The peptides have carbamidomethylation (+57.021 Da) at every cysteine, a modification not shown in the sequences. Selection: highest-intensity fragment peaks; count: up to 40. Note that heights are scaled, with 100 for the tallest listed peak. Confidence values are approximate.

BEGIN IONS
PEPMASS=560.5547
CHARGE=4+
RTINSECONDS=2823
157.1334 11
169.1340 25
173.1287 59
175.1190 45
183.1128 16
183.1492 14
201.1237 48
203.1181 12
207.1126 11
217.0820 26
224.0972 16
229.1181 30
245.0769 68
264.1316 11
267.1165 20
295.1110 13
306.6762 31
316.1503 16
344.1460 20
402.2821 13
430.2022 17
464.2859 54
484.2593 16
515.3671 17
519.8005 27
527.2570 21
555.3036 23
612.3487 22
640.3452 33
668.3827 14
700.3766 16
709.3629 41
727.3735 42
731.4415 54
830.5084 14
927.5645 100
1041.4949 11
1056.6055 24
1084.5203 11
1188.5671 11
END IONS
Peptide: SGREPISLDEVEPVSEIVKR, probability 50%; or SGREPISIDEVEPVSEIVKR, probability 50%
Annotation for the first candidate: internal IS-CO at 173.13; y1 at 175.12; internal IS-H2O at 183.11; internal IS at 201.12; internal SE at 217.08; internal LD at 229.12; internal DE at 245.08; b5^2+ at 264.13; internal SLD at 316.15; internal DEV at 344.15; y3 at 402.28; b4 at 430.20; y8^2+ at 464.29; y4 at 515.37; y9-H2O^2+ at 519.80; b5 at 527.26; a6 at 612.35; b6 at 640.35; y12^2+ at 700.38; b7-H2O at 709.36; b7 at 727.37; y6 at 731.44; y7 at 830.51; y8 at 927.56; y9 at 1056.61; b10 at 1084.52

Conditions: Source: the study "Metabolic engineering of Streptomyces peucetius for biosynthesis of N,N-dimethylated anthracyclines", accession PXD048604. The sample under study is from Streptomyces peucetius subsp. caesius. Protein digestion was performed with trypsin. The instrument in this experiment was Q Exactive HF; ions were fragmented by HCD.